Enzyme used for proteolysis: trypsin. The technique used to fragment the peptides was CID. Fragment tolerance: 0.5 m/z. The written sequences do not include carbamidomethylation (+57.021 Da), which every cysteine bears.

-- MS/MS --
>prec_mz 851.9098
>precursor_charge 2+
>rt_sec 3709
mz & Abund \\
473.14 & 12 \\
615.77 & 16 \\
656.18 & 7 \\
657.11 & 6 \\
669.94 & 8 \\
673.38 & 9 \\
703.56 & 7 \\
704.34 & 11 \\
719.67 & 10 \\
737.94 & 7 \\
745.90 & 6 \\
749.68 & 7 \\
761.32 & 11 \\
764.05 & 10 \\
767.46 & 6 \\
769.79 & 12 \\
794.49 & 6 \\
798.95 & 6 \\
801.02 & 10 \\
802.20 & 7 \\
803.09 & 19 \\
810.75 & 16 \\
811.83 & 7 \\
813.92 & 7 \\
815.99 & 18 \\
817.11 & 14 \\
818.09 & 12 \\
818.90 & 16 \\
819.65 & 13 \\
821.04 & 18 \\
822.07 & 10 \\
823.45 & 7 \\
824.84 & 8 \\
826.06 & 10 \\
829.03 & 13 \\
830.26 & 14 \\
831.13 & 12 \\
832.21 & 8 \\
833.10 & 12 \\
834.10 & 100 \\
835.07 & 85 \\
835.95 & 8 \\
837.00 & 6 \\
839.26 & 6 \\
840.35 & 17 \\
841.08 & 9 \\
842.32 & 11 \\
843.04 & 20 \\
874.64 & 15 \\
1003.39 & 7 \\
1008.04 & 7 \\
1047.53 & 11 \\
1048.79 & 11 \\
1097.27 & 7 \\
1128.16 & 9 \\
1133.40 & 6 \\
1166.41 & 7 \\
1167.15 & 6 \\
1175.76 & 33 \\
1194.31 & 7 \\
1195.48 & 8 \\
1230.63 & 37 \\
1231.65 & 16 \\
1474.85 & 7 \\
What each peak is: 704.34 = y6, 874.64 = y8, 1133.40 = y11, 1230.63 = y12, 615.77 = y12^2+, 673.38 = y13^2+, 1474.85 = y14, 737.94 = y14^2+, 473.14 = b4, 843.04 = precursor-H2O^2+, 1231.65 = y12 iso1
Candidates:
1. VEEDPSGDGLESLISR: 99%
Elemental formula: C70H115N19O30; Theoretical neutral mass: 1701.8057 Da; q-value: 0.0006; Precursor neutral mass: 1701.805 Da; Order not shown by the fragments: V1-E2, S6-D8, G9-L10, E11-R16